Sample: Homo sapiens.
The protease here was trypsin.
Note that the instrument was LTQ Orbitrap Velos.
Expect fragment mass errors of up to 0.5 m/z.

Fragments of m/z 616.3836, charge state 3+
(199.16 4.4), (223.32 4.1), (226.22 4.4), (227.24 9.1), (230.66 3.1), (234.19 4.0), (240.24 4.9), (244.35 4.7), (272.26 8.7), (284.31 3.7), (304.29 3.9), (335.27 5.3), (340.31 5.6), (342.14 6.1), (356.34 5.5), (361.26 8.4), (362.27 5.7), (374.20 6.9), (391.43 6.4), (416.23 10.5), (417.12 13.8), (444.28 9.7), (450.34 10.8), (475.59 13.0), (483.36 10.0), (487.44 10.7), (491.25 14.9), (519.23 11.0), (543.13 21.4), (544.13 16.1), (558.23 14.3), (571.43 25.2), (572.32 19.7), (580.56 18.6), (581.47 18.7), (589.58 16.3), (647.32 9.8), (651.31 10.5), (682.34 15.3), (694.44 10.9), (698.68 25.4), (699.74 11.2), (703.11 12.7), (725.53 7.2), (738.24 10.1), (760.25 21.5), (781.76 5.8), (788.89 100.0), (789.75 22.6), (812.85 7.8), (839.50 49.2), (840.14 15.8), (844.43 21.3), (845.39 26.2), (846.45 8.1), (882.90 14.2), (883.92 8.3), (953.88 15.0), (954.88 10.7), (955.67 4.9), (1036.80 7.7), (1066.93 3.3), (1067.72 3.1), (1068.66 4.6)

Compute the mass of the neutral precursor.
1846.129 Da, which is the difference m/z − 1.00728 multiplied by 3.

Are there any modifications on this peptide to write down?
The answer is yes: carbamidomethylation on the N-terminus.

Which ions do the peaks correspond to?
{"788.89": "y15^2", "839.50": "y16^2", "698.68": "y6", "760.25": "y14^2", "953.88": "y9", "882.90": "y8", "699.74": "y6 iso1", "519.23": "b10^2", "954.88": "y9 iso1", "738.24": "b14^2", "483.36": "b9^2", "444.28": "b4", "272.26": "b2", "883.92": "y8 iso1", "1036.80": "b10", "391.43": "b7^2", "356.34": "y3-NH3", "244.35": "a2", "1066.93": "y10"}

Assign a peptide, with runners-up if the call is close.
(cam)-LTGDLSHLAAIVILLLK
Est. probability: 85%
Close rivals: nothing close

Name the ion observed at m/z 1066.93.
The peak at m/z 1066.93 belongs to y10, i.e. the last 10 residues (LAAIVILLLK), charge 1+.